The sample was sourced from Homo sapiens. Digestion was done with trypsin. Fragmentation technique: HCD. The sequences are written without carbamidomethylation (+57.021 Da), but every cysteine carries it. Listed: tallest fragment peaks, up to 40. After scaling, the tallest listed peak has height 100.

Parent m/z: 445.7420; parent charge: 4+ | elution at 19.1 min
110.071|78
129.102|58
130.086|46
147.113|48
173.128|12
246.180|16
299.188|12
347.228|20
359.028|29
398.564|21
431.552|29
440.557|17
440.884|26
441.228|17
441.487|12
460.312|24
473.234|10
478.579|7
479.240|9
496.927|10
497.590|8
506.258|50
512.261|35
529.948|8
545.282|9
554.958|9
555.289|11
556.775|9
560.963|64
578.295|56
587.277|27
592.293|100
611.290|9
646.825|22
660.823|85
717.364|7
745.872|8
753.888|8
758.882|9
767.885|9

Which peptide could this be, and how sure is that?
VSREDSQRPGAHLTVK - 99%

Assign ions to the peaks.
{"110.07": "imm(H)", "129.10": "y1-18", "130.09": "y1-17", "147.11": "y1", "246.18": "y2", "299.19": "y5^2", "347.23": "y3", "398.56": "y11^3", "440.88": "b12^3", "441.49": "p-17^4", "460.31": "y4", "478.58": "b13^3", "512.26": "b14^3", "545.28": "b15^3", "556.78": "b10^2", "560.96": "y15^3", "587.28": "b5", "592.29": "b11^2", "660.82": "b12^2", "717.36": "b13^2", "758.88": "b14-18^2", "767.89": "b14^2"}